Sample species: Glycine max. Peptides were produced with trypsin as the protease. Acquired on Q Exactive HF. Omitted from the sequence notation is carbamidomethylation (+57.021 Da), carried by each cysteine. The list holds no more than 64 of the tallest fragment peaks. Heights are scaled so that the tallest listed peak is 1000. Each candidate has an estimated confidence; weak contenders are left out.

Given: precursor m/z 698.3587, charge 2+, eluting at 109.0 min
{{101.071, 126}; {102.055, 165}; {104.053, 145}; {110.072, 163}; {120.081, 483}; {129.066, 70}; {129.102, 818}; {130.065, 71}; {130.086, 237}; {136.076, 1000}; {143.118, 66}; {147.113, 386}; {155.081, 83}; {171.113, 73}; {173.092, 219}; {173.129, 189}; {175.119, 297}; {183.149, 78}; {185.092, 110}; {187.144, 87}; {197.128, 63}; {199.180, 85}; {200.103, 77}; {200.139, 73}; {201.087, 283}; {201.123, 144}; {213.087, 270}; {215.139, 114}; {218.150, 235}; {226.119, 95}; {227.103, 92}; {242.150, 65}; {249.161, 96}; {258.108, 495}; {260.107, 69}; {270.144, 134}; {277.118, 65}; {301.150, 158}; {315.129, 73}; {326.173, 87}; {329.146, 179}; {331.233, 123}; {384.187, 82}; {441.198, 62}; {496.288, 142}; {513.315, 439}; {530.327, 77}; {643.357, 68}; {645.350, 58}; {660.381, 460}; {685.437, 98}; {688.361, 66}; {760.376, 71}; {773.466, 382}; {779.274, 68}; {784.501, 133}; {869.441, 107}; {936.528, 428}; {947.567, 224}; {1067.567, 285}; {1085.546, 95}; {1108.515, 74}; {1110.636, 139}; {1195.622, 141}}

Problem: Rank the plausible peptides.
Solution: AEGAMYLFPQIR
Probability: 0.99

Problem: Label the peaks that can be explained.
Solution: 175.119 [y1], 513.315 [y4], 660.381 [y5], 773.466 [y6], 936.528 [y7], 1067.567 [y8], 1195.622 [y10], 201.087 [b2], 258.108 [b3], 329.146 [b4], 1108.515 [b10], 496.288 [y4-NH3], 643.357 [y5-NH3], 173.092 [a2], 301.150 [a4], 129.066 [internal GA], 226.119 [internal PQ], 242.150 [internal QI], 260.107 [internal GAM], 101.071 [imm(Q)], 102.055 [imm(E)], 104.053 [imm(M)], 120.081 [imm(F)], 136.076 [imm(Y)]